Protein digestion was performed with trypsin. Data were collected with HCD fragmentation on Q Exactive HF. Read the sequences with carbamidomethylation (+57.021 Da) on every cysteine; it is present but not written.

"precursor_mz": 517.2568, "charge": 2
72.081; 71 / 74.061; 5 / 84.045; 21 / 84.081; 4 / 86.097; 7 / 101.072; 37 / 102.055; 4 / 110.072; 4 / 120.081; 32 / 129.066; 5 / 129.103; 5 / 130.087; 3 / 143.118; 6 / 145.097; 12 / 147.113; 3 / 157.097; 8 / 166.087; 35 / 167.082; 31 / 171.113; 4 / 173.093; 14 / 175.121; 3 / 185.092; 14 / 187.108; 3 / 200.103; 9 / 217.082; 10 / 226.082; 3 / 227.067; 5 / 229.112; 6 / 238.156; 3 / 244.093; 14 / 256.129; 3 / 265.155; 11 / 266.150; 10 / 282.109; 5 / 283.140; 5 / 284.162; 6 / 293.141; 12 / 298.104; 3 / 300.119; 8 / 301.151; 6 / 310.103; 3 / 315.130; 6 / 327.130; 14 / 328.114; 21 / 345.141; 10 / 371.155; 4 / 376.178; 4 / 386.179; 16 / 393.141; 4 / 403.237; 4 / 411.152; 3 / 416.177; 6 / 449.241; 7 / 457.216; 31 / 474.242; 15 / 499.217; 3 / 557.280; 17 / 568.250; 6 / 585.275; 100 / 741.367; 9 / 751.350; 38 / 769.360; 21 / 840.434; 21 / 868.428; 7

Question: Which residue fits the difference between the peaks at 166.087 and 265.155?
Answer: Between the peaks lies a gap of 99.068, matching valine (V), for which the residue mass is 99.068.

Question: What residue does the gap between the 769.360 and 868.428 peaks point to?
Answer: The gap comes to 99.068. The residue that fits is valine (V), residue mass 99.068.

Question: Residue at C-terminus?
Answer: Phenylalanine, written F.

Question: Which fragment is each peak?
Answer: 166.09 -> y1; 265.16 -> y2; 449.24 -> y4; 386.18 -> b3; 457.22 -> b4; 229.11 -> b4²⁺; 585.28 -> b5; 293.14 -> b5²⁺; 769.36 -> b7; 868.43 -> b8; 568.25 -> b5-NH3; 751.35 -> b7-H2O; 376.18 -> b7-H2O²⁺; 557.28 -> a5; 741.37 -> a7; 840.43 -> a8; 157.10 -> int. PS-CO; 167.08 -> int. PS-H2O; 185.09 -> int. PS; 187.11 -> int. SV; 200.10 -> int. AQ; 266.15 -> int. PSV-H2O; 284.16 -> int. PSV; 315.13 -> int. DAQ; 72.08 -> Imm-V; 84.05 -> Imm-Q-NH3; 101.07 -> Imm-Q; 120.08 -> Imm-F

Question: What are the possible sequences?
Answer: RNDAQPSVF
Probability: 0.98
Close rivals: none in contention